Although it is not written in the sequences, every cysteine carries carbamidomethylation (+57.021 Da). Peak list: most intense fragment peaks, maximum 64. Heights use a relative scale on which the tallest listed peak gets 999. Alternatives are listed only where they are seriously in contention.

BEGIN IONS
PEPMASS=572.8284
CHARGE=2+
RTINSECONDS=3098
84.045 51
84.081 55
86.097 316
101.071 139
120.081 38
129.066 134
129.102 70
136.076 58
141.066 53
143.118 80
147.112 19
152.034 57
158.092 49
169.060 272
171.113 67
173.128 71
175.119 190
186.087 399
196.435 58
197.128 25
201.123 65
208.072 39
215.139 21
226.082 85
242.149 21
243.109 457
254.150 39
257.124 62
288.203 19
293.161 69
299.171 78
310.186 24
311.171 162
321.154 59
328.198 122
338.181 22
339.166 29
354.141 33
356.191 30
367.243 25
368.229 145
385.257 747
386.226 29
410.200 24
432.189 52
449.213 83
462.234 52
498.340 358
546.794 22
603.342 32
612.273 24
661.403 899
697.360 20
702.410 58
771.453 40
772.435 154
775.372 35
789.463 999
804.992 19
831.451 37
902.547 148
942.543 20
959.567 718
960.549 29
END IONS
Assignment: GQGLQYLPLR
How sure: firm
Modifications: none
Elemental formula: C52H85N15O14
Error: +1.9 ppm
Explained intensity: 80%
Cleavages seen: 8 of 9
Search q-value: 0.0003
Species: Sordaria macrospora
Specificity: one end was not made by the enzyme
Assigned peaks: [(84.05, "immonium Q-NH3"), (86.10, "immonium L/I"), (101.07, "immonium Q"), (136.08, "immonium Y"), (143.12, "int GL-CO"), (158.09, "a(2)"), (169.06, "b(2)-NH3"), (171.11, "int GL"), (175.12, "y(1)"), (186.09, "b(2)"), (226.08, "b(3)-NH3"), (242.15, "int LQ"), (243.11, "b(3)"), (288.20, "y(2)"), (299.17, "int QGL"), (328.20, "a(4)"), (338.18, "b(4)-H2O"), (339.17, "b(4)-NH3"), (356.19, "b(4)"), (367.24, "y(3)-H2O"), (368.23, "y(3)-NH3"), (385.26, "y(3)"), (462.23, "int GLQY"), (498.34, "y(4)"), (661.40, "y(5)"), (772.44, "y(6)-NH3"), (789.46, "y(6)"), (902.55, "y(7)"), (942.54, "y(8)-NH3"), (959.57, "y(8)")]

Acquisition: Sample species: Sordaria macrospora. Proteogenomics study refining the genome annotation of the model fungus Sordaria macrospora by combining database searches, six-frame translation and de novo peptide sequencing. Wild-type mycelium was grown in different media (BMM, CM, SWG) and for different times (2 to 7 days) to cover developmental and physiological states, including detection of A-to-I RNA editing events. Experimental condition: strain: R19027 (wild type); genotype: wild type; genome: PRJNA391581; material: mycelium; time: 7 days; medium: BMM liquid medium; method: trypsin digestion, pH 8. enzyme=trypsin.